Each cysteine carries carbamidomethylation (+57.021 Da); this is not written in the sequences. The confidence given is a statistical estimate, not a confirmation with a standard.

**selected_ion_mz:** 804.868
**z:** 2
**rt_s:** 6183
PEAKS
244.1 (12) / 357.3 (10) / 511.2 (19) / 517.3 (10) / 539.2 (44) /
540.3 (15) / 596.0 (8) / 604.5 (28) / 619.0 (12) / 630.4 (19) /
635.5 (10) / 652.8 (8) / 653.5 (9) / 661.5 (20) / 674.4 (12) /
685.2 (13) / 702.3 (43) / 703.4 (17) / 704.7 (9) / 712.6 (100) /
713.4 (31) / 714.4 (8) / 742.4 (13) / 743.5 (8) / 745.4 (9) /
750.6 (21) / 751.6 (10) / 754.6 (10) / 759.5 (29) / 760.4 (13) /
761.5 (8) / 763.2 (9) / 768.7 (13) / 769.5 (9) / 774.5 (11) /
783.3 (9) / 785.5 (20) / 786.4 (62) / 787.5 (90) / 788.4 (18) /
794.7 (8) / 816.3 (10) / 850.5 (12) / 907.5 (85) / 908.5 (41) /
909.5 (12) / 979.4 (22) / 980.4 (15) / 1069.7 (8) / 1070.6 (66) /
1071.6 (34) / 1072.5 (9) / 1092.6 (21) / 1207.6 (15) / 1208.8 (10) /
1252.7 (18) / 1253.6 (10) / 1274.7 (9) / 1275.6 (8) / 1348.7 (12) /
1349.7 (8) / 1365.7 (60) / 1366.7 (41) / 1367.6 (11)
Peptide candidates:
* [Formyl]-CVNHYGGYLCLPK - more likely than not
Explained peaks: 244.1 = y2, 357.3 = y3, 517.3 = y4, 630.4 = y5, 850.5 = y7, 907.5 = y8, 1070.6 = y9, 1207.6 = y10, 604.5 = y10^2, 661.5 = y11^2, 539.2 = b4, 702.3 = b5, 816.3 = b7, 979.4 = b8, 1092.6 = b9, 1252.7 = b10, 1365.7 = b11, 596.0 = y10-NH3^2, 742.4 = b6-NH3, 511.2 = a4, 540.3 = b4 isotope, 703.4 = b5 isotope, 908.5 = y8 isotope, 980.4 = b8 isotope, 1071.6 = y9 isotope, 1208.8 = y10 isotope, 1253.6 = b10 isotope, 1366.7 = b11 isotope

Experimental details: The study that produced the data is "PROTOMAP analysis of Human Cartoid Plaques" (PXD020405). The sample was sourced from Homo sapiens. Experimental condition: material: carotid atherosclerotic plaque tissue; clinical group: carotid atherosclerosis; method: SDS-PAGE in-gel tryptic digest, label-free LC-MS/MS; fraction: gel band 9. Digestion: trypsin. Peptide fragmentation: CID. Fragment masses are of low resolution, good to about 0.5 m/z.